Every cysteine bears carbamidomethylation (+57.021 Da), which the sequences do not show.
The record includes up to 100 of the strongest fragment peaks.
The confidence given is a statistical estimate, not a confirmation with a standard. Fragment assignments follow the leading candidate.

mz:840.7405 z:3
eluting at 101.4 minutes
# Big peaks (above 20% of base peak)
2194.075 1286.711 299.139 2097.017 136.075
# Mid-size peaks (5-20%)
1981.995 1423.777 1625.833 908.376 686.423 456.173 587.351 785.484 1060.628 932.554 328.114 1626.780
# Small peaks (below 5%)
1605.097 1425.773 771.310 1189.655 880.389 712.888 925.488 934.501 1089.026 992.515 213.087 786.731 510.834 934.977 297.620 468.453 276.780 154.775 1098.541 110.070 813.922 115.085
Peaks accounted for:
immonium H: 110.07
immonium Y: 136.08
internal PD: 213.09
a2: 299.14
internal PDD: 328.11
internal PDDQ: 456.17
y5: 587.35
y6: 686.42
y7: 785.48
y8: 932.55
y9: 1060.63
y19-NH3^2: 1089.03
y10: 1189.66
y11: 1286.71
y12: 1423.78
y14: 1625.83
y17: 1982.00
y18: 2097.02
y19: 2194.08
Peptide call: YYPDDQISDHPEQFVVGEIIR (high)
Modifications: none
Formula: C114H166N28O37
Mass error: +1.1 ppm
Backbone bonds with an ion: 12 of 20
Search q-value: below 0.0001
Protein: GTPase Era (era, P64084)
Precursor neutral mass: 2519.200 Da
Order not shown by the fragments: D5-I7, S8-D9, G17-R21

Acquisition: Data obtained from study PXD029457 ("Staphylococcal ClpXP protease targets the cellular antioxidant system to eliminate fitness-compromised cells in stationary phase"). The sample was prepared from Staphylococcus aureus. The proteins underwent trypsin digestion. The peptides were measured on Orbitrap Fusion Lumos.